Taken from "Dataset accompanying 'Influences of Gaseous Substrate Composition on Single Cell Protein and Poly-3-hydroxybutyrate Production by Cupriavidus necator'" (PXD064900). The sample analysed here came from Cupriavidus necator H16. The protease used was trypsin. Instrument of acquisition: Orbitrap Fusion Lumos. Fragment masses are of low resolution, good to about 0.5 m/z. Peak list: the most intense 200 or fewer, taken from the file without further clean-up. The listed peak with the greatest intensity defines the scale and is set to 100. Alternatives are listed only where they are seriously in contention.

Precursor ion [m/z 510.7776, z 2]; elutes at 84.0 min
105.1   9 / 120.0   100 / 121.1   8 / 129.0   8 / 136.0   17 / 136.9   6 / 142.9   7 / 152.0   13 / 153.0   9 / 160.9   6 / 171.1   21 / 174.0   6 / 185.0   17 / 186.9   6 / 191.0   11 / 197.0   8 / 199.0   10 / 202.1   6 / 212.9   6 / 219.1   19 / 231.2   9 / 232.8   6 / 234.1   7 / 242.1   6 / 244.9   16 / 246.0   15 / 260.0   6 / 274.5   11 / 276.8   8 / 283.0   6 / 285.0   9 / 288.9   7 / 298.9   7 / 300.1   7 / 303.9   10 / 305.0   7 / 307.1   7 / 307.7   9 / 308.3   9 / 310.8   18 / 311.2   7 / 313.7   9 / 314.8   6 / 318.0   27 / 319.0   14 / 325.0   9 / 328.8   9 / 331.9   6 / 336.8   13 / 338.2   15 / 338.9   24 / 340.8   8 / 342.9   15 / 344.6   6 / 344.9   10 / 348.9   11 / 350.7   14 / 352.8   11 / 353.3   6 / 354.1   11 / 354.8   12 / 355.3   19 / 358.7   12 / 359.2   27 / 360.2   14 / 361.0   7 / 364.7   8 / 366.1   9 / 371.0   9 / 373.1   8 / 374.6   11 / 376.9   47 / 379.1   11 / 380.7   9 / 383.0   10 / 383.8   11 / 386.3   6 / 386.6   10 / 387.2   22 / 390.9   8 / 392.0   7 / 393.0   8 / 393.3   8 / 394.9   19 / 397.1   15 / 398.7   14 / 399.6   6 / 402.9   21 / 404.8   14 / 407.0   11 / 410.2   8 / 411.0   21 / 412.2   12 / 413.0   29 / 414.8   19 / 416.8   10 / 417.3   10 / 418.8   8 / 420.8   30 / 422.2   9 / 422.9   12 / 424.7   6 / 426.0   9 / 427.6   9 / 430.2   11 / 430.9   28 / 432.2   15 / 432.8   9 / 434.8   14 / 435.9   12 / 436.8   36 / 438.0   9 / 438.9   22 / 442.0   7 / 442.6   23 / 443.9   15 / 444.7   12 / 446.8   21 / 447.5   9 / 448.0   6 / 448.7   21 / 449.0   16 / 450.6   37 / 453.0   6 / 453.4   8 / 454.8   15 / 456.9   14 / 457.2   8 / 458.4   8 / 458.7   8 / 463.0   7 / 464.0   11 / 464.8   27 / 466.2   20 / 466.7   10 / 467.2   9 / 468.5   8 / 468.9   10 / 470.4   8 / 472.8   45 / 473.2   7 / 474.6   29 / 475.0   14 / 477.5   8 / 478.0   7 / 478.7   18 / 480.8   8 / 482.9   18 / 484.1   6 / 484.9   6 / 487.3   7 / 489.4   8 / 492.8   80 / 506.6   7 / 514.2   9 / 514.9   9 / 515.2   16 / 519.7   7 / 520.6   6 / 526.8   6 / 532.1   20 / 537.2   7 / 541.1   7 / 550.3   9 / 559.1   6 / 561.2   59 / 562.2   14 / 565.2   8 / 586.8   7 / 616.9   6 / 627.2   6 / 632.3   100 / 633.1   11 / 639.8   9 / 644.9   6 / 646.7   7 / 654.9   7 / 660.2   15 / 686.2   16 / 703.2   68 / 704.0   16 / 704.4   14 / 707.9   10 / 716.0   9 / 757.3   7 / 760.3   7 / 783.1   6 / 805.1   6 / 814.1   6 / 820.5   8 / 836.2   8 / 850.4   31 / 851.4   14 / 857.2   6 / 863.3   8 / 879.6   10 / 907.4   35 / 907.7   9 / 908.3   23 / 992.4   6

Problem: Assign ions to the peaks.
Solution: 359.2 [y3 +LAR] | 561.2 [y5 +SD] | 632.3 [y6 +A] | 703.2 [y7 +A] | 850.4 [y8 +F] | 907.4 [y9 +G] | 171.1 [b2 +LG] | 318.0 [b3 +F] | 300.1 [b3-18] | 757.3 [b8-18] | 120.0 [immonium F] | 562.2 [y5 M+1] | 704.0 [y7 M+1] | 851.4 [y8 M+1]

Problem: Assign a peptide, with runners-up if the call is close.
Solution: LGFAASDLAR - 99%

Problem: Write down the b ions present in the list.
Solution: b2 and b3.

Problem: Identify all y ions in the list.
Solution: y3, y5, y6, y7, y8 and y9.

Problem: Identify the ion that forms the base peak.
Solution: The peak at m/z 632.3 is assigned to y6, which represents the last 6 residues (ASDLAR), charge 1+.